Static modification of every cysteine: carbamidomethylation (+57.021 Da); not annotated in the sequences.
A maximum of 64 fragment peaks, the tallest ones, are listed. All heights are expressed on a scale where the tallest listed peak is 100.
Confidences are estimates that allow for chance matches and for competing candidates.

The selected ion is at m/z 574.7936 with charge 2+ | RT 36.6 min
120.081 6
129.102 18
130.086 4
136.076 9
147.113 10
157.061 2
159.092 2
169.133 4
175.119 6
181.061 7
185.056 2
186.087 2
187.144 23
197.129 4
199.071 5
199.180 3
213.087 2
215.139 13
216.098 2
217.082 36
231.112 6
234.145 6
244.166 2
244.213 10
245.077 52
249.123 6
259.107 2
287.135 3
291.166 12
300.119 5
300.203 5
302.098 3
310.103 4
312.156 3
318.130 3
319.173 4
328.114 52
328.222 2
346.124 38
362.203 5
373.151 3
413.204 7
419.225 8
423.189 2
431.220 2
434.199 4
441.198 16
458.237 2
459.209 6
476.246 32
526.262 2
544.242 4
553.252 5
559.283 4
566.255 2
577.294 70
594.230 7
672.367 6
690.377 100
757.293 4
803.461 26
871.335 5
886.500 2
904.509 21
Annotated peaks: 147.113 y1 | 234.145 y2 | 291.166 y3 | 362.203 y4 | 419.225 y5 | 476.246 y6 | 577.294 y7 | 690.377 y8 | 803.461 y9 | 904.509 y10 | 245.077 b2 | 346.124 b3 | 459.209 b4 | 129.102 y1-18 | 130.086 y1-17 | 458.237 y6-18 | 559.283 y7-18 | 672.367 y8-18 | 886.500 y10-18 | 328.114 b3-18 | 441.198 b4-18 | 217.082 a2 | 318.130 a3 | 186.087 int. GGA | 187.144 int. TI-28 | 197.129 int. TI-18 | 215.139 int. TI | 216.098 int. TGG | 287.135 int. TGGA | 328.222 int. TII
Matches: {"DETIITGGAGSK": "confident, 99%"}
Mods: none | Elemental formula: C47H81N13O20 | Calculated mass: 1147.5721 Da | Mass error: +0.5 ppm | Explained intensity: 80% | Cleavages seen: 10 of 11 | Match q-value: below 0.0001 | Protein: Chaperonin 1 60 kDa (EHI_178570, A0A8U0WP12) | Species: Entamoeba histolytica | Measured neutral mass: 1147.573 Da

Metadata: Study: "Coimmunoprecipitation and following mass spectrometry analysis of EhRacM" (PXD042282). The sample under study is from Entamoeba histolytica HM-1:IMSS. The protease used was trypsin. MS instrument: Orbitrap Fusion Lumos.